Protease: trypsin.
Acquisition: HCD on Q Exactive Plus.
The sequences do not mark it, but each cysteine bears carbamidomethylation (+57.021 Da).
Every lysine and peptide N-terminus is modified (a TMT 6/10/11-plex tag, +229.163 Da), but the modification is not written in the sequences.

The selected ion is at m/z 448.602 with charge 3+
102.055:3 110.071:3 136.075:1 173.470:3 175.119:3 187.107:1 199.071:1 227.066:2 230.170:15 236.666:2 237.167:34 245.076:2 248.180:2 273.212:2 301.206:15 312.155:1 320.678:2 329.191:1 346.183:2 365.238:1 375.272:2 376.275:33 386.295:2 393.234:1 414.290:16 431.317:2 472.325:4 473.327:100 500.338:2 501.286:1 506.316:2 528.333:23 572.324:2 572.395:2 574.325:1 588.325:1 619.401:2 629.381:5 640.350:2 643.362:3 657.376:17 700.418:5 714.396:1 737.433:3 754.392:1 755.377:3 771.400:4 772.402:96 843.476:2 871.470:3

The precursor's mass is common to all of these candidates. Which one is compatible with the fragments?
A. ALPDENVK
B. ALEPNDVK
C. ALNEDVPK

ALNEDVPK, listed as C.

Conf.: 0.99
Marked peaks:
376.275 → y1
473.327 → y2
237.167 → y2++
572.395 → y3
301.206 → b1
414.290 → b2
528.333 → b3
657.376 → b4
772.402 → b5
871.470 → b6
640.350 → b4-NH3
754.392 → b5-H2O
755.377 → b5-NH3
273.212 → a1
386.295 → a2
500.338 → a3
629.381 → a4
843.476 → a6
227.066 → int(ED-H2O)
245.076 → int(ED)
312.155 → int(DVP)
102.055 → Imm-E
230.170 → tag ion